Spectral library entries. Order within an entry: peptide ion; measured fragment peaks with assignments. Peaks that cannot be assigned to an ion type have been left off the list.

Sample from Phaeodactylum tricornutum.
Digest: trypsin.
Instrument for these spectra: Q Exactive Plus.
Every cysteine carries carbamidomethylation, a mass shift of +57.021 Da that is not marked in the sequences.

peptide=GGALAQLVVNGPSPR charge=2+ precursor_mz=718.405
(101.071, 3082) <immonium Q>
(175.118, 2965) <y1>
(186.087, 4914) <b3>
(242.150, 1062) <int GAL>
(255.146, 983) <y2-NH3>
(271.175, 2660) <a4>
(272.173, 1911) <y2>
(299.170, 2785) <b4>
(313.186, 2095) <int LAQ>
(342.213, 2104) <a5>
(370.208, 2455) <b5>
(456.257, 1460) <y4>
(498.268, 954) <b6>
(513.276, 3502) <y5>
(627.319, 4341) <y6>
(726.387, 7529) <y7>
(825.455, 10000) <y8>
(938.539, 7639) <y9>
(1049.577, 1385) <y10-NH3>
(1066.598, 6795) <y10>
(1137.636, 5940) <y11>
Confidence in the match: high, 99%

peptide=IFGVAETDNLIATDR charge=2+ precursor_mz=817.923
(120.080, 6787) <immonium F>
(129.102, 4951) <int GV-CO>
(143.117, 1609) <int VA-CO>
(157.097, 991) <int GV>
(157.133, 608) <int IA-CO>
(158.091, 616) <y1-NH3>
(171.112, 806) <int VA>
(175.118, 4985) <y1>
(185.128, 732) <int IA>
(200.138, 561) <int NL-CO>
(201.085, 806) <int AE>
(205.096, 997) <int FG>
(228.133, 1785) <int NL>
(233.163, 6157) <a2>
(261.158, 4746) <b2>
(290.144, 529) <y2>
(304.163, 1915) <int FGV>
(318.179, 7593) <b3>
(375.199, 1106) <int FGVA>
(389.253, 2180) <a4>
(391.192, 1193) <y3>
(417.248, 568) <b4>
(462.228, 3564) <y4>
(575.311, 2352) <y5>
(688.400, 845) <y6>
(802.437, 2883) <y7>
(917.460, 2002) <y8>
(1018.509, 4573) <y9>
(1129.540, 717) <y10-H2O>
(1147.552, 4773) <y10>
(1200.576, 770) <y11-H2O>
(1218.589, 10000) <y11>
(1317.655, 1014) <y12>
(1374.680, 4617) <y13>
Confidence in the match: high, 99%

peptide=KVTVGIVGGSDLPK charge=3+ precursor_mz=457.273
(129.102, 6587) <y1-H2O>
(130.086, 1302) <y1-NH3>
(147.112, 2725) <y1>
(200.174, 574) <a2>
(211.142, 533) <b2-NH3>
(226.154, 1393) <y2-H2O>
(228.169, 513) <b2>
(244.164, 10000) <y2>
(258.144, 881) <int TVG>
(317.108, 1151) <int GGSD>
(328.173, 443) <y7-H2O^2>
(357.248, 1129) <y3>
(371.226, 1266) <int TVGI>
(467.297, 476) <b5-H2O>
(472.274, 505) <y4>
(485.307, 2301) <b5>
(559.306, 549) <y5>
(570.395, 1708) <a6>
(580.378, 782) <b6-H2O>
(598.389, 4976) <b6>
(616.325, 1307) <y6>
(673.348, 6675) <y7>
(685.404, 984) <precursor^2>
(772.416, 962) <y8>
Confidence in the match: high, 99%

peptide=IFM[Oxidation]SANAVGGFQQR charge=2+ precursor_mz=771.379
(120.081, 3166) <immonium F>
(158.092, 687) <y1-NH3>
(175.118, 4308) <y1>
(228.133, 3747) <int AVG>
(233.164, 2815) <a2>
(235.074, 1471) <int M[Oxidation]S>
(261.159, 1902) <b2>
(286.151, 549) <y2-NH3>
(295.109, 1572) <int FM[Oxidation]>
(303.176, 813) <y2>
(306.111, 608) <int M[Oxidation]SA>
(408.194, 1129) <b3>
(414.212, 2910) <y3-NH3>
(431.234, 837) <y3>
(578.304, 524) <y4>
(635.325, 1530) <y5>
(675.320, 630) <y6-NH3>
(692.345, 10000) <y6>
(774.391, 519) <y7-NH3>
(791.411, 5316) <y7>
(862.450, 3591) <y8>
(959.465, 768) <y9-NH3>
(976.493, 5854) <y9>
(1047.529, 2516) <y10>
(1116.558, 503) <y11-H2O>
(1117.540, 637) <y11-NH3>
(1134.561, 5259) <y11>
(1217.597, 1562) <y12-CH4SO>
(1281.602, 699) <y12>
Confidence in the match: high, 99%

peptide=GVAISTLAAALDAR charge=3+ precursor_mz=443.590
(115.086, 1476) <int AA-CO>
(129.102, 9883) <a2>
(143.081, 1115) <int AA>
(143.117, 605) <int VA-CO>
(157.096, 3301) <b2>
(157.133, 3567) <int AI-CO>
(158.091, 479) <y1-NH3>
(171.075, 228) <int ST-H2O>
(171.111, 192) <int VA>
(175.118, 1787) <y1>
(183.112, 481) <int IS-H2O>
(185.128, 2062) <int AI>
(187.142, 402) <int TL-CO>
(189.086, 229) <int ST>
(200.138, 818) <a3>
(201.122, 226) <int IS>
(214.117, 246) <int AAA>
(215.138, 394) <int TL>
(228.133, 1528) <b3>
(229.129, 517) <y2-NH3>
(246.155, 10000) <y2>
(256.165, 462) <int LAA>
(284.160, 1515) <int IST-H2O>
(300.154, 609) <int ALD>
(302.168, 206) <int IST>
(327.200, 247) <int LAAA>
(341.217, 470) <b4>
(344.155, 435) <y3-NH3>
(361.180, 2537) <y3>
(373.204, 524) <int AIST>
(474.264, 2173) <y4>
(511.288, 243) <b6-H2O>
(545.300, 3010) <y5>
(616.338, 3457) <y6>
(687.376, 3333) <y7>
(800.464, 828) <y8>
(988.542, 1111) <y10>
Confidence in the match: high, 99%

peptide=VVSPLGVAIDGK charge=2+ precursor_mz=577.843
(84.081, 1520) <immonium K-NH3>
(86.097, 10000) <immonium L/I>
(129.102, 2368) <y1-H2O>
(130.086, 611) <y1-NH3>
(143.118, 638) <int LG-CO>
(147.112, 991) <y1>
(157.097, 1764) <int GV>
(171.114, 392) <int LG>
(171.149, 9111) <a2>
(183.148, 1826) <int PL-CO>
(185.091, 1737) <int SP>
(186.123, 635) <y2-H2O>
(187.107, 1002) <y2-NH3>
(199.143, 5356) <b2>
(204.133, 3093) <y2>
(211.143, 1045) <int PL>
(228.134, 759) <int GVA>
(268.164, 831) <b3-H2O>
(280.164, 692) <int SPL-H2O>
(286.175, 1110) <b3>
(298.175, 541) <int SPL>
(319.161, 1664) <y3>
(341.218, 449) <int LGVA>
(355.197, 590) <int SPLG>
(367.233, 601) <int PLGV>
(432.244, 1028) <y4>
(435.257, 2339) <y9^2>
(438.272, 701) <int PLGVA>
(503.280, 2369) <y5>
(602.348, 804) <y6>
(659.369, 5244) <y7>
(772.452, 2065) <y8>
(869.506, 2124) <y9>
(956.537, 2629) <y10>
Confidence in the match: high, 99%